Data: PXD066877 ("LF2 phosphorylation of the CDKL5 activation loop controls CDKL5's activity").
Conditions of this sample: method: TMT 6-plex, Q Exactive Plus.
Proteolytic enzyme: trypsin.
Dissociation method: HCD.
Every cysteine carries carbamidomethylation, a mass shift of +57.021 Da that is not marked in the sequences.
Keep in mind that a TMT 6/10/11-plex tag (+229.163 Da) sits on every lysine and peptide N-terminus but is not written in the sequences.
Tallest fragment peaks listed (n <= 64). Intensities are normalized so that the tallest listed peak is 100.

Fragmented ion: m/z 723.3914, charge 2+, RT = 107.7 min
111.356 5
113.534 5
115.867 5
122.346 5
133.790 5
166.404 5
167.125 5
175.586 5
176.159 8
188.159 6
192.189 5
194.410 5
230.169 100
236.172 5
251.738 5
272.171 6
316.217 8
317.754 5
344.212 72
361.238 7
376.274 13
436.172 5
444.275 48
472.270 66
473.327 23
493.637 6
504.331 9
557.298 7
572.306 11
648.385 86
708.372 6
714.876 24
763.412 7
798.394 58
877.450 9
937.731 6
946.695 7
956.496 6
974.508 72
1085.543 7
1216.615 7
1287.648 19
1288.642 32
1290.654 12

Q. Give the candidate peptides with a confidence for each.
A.
* NQPNDGSQK | 0.99

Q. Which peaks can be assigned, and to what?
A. {"230.17": "tag ion", "316.22": "a1", "344.21": "b1", "376.27": "y1", "444.28": "a2", "472.27": "b2", "504.33": "y2", "648.39": "y4", "714.88": "prec-NH3^2+", "763.41": "y5", "798.39": "b5", "877.45": "y6", "956.50": "y7-H2O", "974.51": "y7", "1085.54": "y8-NH3"}

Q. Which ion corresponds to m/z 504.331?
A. Ion: y2. m/z: 504.331. Corresponds to the last 2 residues (QK), charge 1+.

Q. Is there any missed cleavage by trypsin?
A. No.

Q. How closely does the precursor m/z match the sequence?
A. The calculated m/z equals 723.3911; accordingly, the error equals +0.4 ppm.

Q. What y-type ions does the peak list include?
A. y1, y2, y4, y5, y6 and y7.